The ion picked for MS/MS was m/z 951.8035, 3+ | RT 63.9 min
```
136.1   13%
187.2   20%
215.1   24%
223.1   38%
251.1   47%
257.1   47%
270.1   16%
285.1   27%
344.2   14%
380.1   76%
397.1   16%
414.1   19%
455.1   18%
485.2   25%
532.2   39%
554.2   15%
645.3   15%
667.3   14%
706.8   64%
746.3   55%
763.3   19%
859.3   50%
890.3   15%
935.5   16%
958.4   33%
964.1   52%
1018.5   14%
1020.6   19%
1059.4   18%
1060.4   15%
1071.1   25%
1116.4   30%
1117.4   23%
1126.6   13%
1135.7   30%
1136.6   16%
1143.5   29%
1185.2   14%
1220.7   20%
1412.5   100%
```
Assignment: [Carbamidomethyl]-NLEAVETLGSTSTIC[Carbamidomethyl]SDKTGTLTQNR (30%)
Neutral mass: 2852.389 Da
Peak assignments:
```
136.1   13% unknown
187.2   20% unknown
215.1   24% unknown
223.1   38% unknown
251.1   47% unknown
257.1   47% a2
270.1   16% unknown
285.1   27% b2
344.2   14% unknown
380.1   76% unknown
397.1   16% b3-NH3
414.1   19% b3
455.1   18% unknown
485.2   25% b4
532.2   39% y14^3
554.2   15% unknown
645.3   15% unknown
667.3   14% unknown
706.8   64% unknown
746.3   55% unknown
763.3   19% unknown
859.3   50% unknown
890.3   15% y8
935.5   16% y17^2
958.4   33% unknown
964.1   52% y18^2
1018.5   14% y9
1020.6   19% y19^2
1059.4   18% unknown
1060.4   15% unknown
1071.1   25% y20^2
1116.4   30% unknown
1117.4   23% unknown
1126.6   13% y21-H2O^2
1135.7   30% y21^2
1136.6   16% unknown
1143.5   29% unknown
1185.2   14% y22^2
1220.7   20% y23^2 or y11
1412.5   100% unknown
```

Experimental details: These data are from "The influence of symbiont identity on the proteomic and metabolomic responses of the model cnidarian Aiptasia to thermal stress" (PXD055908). The analysed material came from Exaiptasia diaphana. The sample: material: host tissue fraction (symbionts removed). Digestion: trypsin. MS2 spectra: HCD, acquired on Orbitrap Fusion Lumos. Fragment tolerance: 0.5 m/z.